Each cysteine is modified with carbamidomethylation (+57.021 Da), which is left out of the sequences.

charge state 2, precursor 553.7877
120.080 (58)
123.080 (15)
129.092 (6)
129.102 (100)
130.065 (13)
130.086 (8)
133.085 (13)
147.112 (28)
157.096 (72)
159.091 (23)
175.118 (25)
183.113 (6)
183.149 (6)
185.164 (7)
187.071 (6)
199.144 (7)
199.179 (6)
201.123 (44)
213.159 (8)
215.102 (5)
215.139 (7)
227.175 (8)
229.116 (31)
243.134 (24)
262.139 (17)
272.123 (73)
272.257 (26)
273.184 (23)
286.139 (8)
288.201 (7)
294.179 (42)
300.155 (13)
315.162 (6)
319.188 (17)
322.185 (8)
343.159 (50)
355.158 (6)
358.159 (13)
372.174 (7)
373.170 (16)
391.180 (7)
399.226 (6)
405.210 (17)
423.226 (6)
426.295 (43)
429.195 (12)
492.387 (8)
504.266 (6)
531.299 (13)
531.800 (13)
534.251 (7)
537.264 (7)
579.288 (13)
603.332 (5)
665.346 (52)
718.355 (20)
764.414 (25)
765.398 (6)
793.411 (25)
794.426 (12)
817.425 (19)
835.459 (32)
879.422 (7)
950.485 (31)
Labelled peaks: 147.112 -> y1 +K, 294.179 -> y2 +F, 423.226 -> y3 +E, 665.346 -> y5 +LE, 764.414 -> y6 +V, 835.459 -> y7 +A, 950.485 -> y8 +D, 157.096 -> b1 +[Carbamyl]-L, 272.123 -> b2 +D, 343.159 -> b3 +A, 130.086 -> y1-NH3, 405.210 -> y3-H2O, 534.251 -> y4-H2O, 129.102 -> a1, 315.162 -> a3, 185.164 -> internal VL-CO, 187.071 -> internal DA, 213.159 -> internal VL, 215.139 -> internal LE-CO, 243.134 -> internal LE, 286.139 -> internal DAV, 372.174 -> internal LEE, 120.080 -> immonium F
Top hit: [Carbamyl]-LDAVLEEFK
Match probability: 99%
PTMs: carbamylation on the N-terminus | Elemental formula: C50H79N11O17 | Monoisotopic mass: 1105.5655 Da | Mass error: -4.2 ppm | Matched intensity: 54% | Protein's organism: Homo sapiens | Measured neutral mass: 1105.561 Da

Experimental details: Taxonomy: Homo sapiens. Recorded for this sample: run type: fraction series; strain: HEK293; material: cells; dose: 1 mg peptide; fraction: 01. Enzyme: trypsin. The fragmentation method was HCD.